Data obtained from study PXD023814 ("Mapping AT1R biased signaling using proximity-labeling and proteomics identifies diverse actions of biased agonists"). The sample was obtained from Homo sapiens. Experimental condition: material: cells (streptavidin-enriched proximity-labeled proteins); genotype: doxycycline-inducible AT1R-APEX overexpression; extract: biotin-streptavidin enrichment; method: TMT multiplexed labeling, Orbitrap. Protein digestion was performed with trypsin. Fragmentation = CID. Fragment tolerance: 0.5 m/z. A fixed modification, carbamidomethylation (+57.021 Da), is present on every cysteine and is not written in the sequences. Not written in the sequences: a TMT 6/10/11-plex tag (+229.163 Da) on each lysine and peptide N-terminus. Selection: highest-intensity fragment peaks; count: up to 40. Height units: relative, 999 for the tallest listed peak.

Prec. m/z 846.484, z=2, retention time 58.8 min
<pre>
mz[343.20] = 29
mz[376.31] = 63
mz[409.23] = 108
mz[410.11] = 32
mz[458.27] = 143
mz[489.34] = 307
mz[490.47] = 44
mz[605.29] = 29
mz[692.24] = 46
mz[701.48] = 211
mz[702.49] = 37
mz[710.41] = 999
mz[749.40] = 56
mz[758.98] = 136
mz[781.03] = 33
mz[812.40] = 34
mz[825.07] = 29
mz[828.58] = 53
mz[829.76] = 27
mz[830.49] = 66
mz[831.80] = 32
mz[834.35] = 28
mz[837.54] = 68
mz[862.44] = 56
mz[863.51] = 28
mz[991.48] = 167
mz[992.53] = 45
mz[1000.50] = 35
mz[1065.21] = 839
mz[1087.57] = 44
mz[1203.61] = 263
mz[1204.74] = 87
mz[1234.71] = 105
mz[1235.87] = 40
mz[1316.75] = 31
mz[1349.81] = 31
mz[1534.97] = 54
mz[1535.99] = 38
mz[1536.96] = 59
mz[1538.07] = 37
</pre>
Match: LDFSGIEPDIK
How sure: very high, 99%
PTMs: only the fixed ones; Elemental formula: C72[13C]8H128N14[15N]2O23; Intensity explained: 45%; Bonds covered: 9 of 10; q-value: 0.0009; Source protein: Dedicator of cytokinesis protein 11 (DOCK11, Q5JSL3); Residues: 347-357
Fragment annotation: y1 = 376.31 | y2 = 489.34 | y4 = 701.48 | y5 = 830.49 | y7 = 1000.50 | y8 = 1087.57 | y9 = 1234.71 | y10 = 1349.81 | b1 = 343.20 | b2 = 458.27 | b3 = 605.29 | b4 = 692.24 | b5 = 749.40 | b6 = 862.44 | b7 = 991.48 | b9 = 1203.61 | b10 = 1316.75 | y5-H2O = 812.40 | precursor-H2O 2+ = 837.54 | y2 isotope = 490.47 | y4 isotope = 702.49 | b6 isotope = 863.51 | b7 isotope = 992.53 | b9 isotope = 1204.74 | y9 isotope = 1235.87